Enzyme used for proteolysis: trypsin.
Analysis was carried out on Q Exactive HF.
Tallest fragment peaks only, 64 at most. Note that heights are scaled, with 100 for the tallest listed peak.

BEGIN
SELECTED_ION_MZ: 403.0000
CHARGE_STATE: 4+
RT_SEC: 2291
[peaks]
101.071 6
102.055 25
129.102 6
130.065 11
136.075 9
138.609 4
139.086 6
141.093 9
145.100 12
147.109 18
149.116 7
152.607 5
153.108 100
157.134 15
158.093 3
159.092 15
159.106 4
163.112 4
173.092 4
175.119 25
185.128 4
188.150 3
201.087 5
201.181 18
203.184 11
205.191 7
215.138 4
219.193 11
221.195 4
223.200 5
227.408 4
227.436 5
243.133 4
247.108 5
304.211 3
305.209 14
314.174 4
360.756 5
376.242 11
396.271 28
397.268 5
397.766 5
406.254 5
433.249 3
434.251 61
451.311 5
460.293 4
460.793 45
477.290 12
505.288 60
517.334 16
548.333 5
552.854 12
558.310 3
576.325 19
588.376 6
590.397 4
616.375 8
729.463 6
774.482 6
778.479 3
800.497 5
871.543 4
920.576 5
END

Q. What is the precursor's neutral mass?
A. The m/z less the proton mass (1.00728), all multiplied by 4, is 1607.971 Da.

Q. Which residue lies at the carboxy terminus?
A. Residue: arginine (R).

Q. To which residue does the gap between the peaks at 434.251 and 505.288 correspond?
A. The observed gap, 71.037, agrees with the residue mass of alanine (A), 71.037.

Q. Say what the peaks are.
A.
y1 175.119
y2++ 304.211
y3++ 360.756
y4++ 396.271
y5 920.576
y5++ 460.793
y6++ 517.334
y7++ 552.854
y8++ 588.376
b1 434.251
b2 505.288
b3 576.325
y1-NH3 158.093
y2-NH3 590.397
b3-H2O 558.310
a1 406.254
a2 477.290
a3 548.333
internal-AI-CO 157.134
internal-EA-CO 173.092
internal-AI 185.128
internal-EA 201.087
internal-IE-CO 215.138
internal-IE 243.133
immonium E 102.055
intact tag 305.209

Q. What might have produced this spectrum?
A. {"[+304.2054]-EAAIEALK[+304.2054]R": 0.99}

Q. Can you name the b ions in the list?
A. b1, b2 and b3.

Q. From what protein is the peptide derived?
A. NAD(P)H dehydrogenase [quinone] 1 (A0A8C2S617), residues 55 to 63; the same sequence is also encoded elsewhere (other genes: 1).

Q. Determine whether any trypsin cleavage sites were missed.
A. 1 (after K8).

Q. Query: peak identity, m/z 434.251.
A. The signal at m/z 434.251 corresponds to b1, namely the first residue (E), charge 1+.